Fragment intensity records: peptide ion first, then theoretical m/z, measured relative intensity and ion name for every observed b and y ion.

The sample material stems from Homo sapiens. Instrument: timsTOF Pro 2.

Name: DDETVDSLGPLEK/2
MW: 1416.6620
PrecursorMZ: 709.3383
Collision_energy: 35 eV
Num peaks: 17
231.061 6 b2
276.155 24 y2
360.104 71 b3
461.151 74 b4
486.292 53 y4
543.314 100 y5
560.220 13 b5
656.398 26 y6
675.247 18 b6
743.430 29 y7
762.279 26 b7
858.457 52 y8
875.363 28 b8
932.384 24 b9
957.525 37 y9
1058.573 13 y10
1187.615 22 y11

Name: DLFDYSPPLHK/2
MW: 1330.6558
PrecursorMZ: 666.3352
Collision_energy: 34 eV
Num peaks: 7
229.118 78 b2
491.214 100 b4
494.309 60 y4
591.361 96 y5
678.393 98 y6
841.457 80 y7
956.484 51 y8

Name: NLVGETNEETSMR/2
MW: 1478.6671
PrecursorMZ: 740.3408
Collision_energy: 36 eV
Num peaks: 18
228.134 83 b2
306.159 47 y2
327.203 100 b3
384.224 94 b4
393.191 84 y3
494.239 89 y4
513.267 66 b5
614.314 36 b6
623.282 47 y5
752.324 40 y6
857.400 47 b8
866.367 13 y7
967.415 59 y8
986.443 14 b9
1087.490 11 b10
1096.458 57 y9
1153.479 64 y10
1252.547 67 y11